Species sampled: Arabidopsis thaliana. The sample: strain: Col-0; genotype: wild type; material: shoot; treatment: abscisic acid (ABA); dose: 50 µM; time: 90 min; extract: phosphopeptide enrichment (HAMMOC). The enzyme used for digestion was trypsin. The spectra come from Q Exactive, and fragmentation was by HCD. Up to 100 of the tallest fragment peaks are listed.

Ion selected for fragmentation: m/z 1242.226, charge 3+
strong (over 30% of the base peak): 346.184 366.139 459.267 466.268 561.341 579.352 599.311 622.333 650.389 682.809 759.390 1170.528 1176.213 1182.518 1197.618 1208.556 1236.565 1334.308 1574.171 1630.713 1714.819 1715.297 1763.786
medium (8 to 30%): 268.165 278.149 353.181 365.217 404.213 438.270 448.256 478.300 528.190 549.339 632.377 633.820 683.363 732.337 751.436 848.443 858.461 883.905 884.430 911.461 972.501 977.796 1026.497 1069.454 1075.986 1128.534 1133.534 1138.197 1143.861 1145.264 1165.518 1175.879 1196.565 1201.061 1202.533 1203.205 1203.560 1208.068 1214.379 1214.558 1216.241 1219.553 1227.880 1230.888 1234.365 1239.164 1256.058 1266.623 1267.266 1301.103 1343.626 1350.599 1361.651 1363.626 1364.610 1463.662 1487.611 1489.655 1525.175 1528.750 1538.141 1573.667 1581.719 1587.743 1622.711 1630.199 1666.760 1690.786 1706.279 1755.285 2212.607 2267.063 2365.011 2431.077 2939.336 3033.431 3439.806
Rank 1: TPPGLLATC[Carbamidomethyl]DTSFPENEESNTVS[Phospho]PQNVHYIGNR
Certainty: 98%
Molecular formula: C155H239N44O59PS; Matched intensity: 61%; Observed mass: 3723.656 Da
Annotation: 346.184 y3 +GNR, 459.267 y4 +I, 622.333 y5 +Y, 759.390 y6 +H, 858.461 y7 +V, 972.501 y8 +N, 1197.618 y10 +PQ, 599.311 y10(2+), 1364.610 y11 +S[Phospho], 682.809 y11(2+), 1463.662 y12 +V, 732.337 y12(2+), 1069.454 y18(2+), 1182.518 y20(2+) +PE, 1256.058 y21(2+) +F, 1487.611 y25(2+), 1538.141 y26(2+) +T, 1573.667 y27(2+) +A, 1630.199 y28(2+) +L, 1763.786 y31(2+) +PGL, 353.181 b4, 466.268 b5 +L, 579.352 b6 +L, 650.389 b7 +A, 751.436 b8 +T, 911.461 b9 +C[Carbamidomethyl], 1026.497 b10 +D, 1214.558 b12 +TS, 1361.651 b13 +F, 1587.743 b15 +PE, 1266.623 y11-H3PO4, 633.820 y11-H3PO4(2+), 683.363 y12-H3PO4(2+), 1133.534 y20-H3PO4(2+), 1301.103 y23-H3PO4(2+), 1706.279 y30-H2O(2+), 1714.819 y31-H3PO4(2+), 1755.285 y31-NH3(2+), 278.149 b3-H2O, 448.256 b5-H2O, 561.341 b6-H2O, 632.377 b7-H2O, 1196.565 b12-H2O, 1343.626 b13-H2O, 268.165 a3, 438.270 a5, 1236.565 precursor-NH3(3+), 365.217 int. PPGL, 478.300 int. PPGLL, 549.339 int. PPGLLA, 1574.171 y27(2+) 13C, 1630.713 y28(2+) 13C